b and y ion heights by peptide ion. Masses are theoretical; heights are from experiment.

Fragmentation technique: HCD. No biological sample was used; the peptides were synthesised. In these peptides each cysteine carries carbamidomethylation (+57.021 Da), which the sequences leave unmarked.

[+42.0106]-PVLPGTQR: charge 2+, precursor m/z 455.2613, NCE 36
175.119 → 16.0 y1
239.139 → 54.0 b2
279.653 → 13.0 y5++
352.223 → 2.0 b3
461.247 → 8.0 y4
558.299 → 100.0 y5
671.383 → 15.0 y6
770.452 → 5.0 y7

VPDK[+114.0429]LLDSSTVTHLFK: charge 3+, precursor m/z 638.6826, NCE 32
147.113 → 38.0 y1
197.128 → 13.0 b2
204.136 → 13.0 y3++
272.666 → 3.0 y4++
294.181 → 34.0 y2
312.155 → 6.0 b3
323.190 → 10.0 y5++
372.724 → 11.0 y6++
407.265 → 25.0 y3
423.248 → 16.0 y7++
448.248 → 5.0 b7++
466.764 → 11.0 y8++
491.764 → 5.0 b8++
510.280 → 13.0 y9++
544.324 → 33.0 y4
554.293 → 12.0 b4
567.793 → 12.0 y10++
624.335 → 8.0 y11++
645.372 → 100.0 y5
667.377 → 31.0 b5
744.440 → 62.0 y6
754.391 → 7.0 b13++
780.461 → 15.0 b6
801.946 → 7.0 y13++
810.933 → 7.0 b14++
845.488 → 56.0 y7
859.460 → 12.0 y14++
884.467 → 7.0 b15++
895.488 → 19.0 b7
907.986 → 32.0 y15++
932.520 → 31.0 y8
982.520 → 8.0 b8
1019.552 → 30.0 y9
1069.552 → 5.0 b9
1134.579 → 34.0 y10
1170.600 → 7.0 b10
1247.663 → 14.0 y11
1360.747 → 8.0 y12

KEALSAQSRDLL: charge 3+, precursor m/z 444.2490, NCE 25
132.102 → 39.0 y1
245.186 → 2.0 y2
258.145 → 2.0 b2
265.153 → 3.0 b5++
300.671 → 2.0 b6++
329.182 → 4.0 b3
364.701 → 3.0 b7++
366.206 → 6.0 y6++
401.725 → 4.0 y7++
408.217 → 2.0 b8++
442.266 → 14.0 b4
486.267 → 3.0 b9++
516.314 → 6.0 y4
529.298 → 24.0 b5
543.781 → 40.0 b10++
600.335 → 100.0 b6
603.346 → 58.0 y5
731.405 → 23.0 y6
802.442 → 3.0 y7

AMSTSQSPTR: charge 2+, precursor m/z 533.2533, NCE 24
175.119 → 3.0 y1
203.085 → 37.0 b2
290.117 → 11.0 b3
373.219 → 11.0 y3
388.698 → 2.0 y7++
432.215 → 26.0 y8++
460.251 → 22.0 y4
478.197 → 2.0 b5
497.735 → 8.0 y9++
588.310 → 17.0 y5
606.255 → 5.0 b6
675.342 → 38.0 y6
693.287 → 2.0 b7
776.390 → 25.0 y7
863.422 → 100.0 y8

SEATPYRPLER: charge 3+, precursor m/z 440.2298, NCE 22
175.119 → 2.0 y1
217.082 → 23.0 b2
288.119 → 4.0 b3
389.167 → 2.0 b4
465.761 → 24.0 y7++
516.285 → 17.0 y8++
551.804 → 100.0 y9++
616.325 → 5.0 y10++

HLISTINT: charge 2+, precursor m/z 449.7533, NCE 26
120.066 → 44.2 y1
234.108 → 67.4 y2
251.150 → 81.4 b2
364.234 → 39.5 b3
552.314 → 100.0 b5
665.398 → 55.8 b6
779.441 → 31.4 b7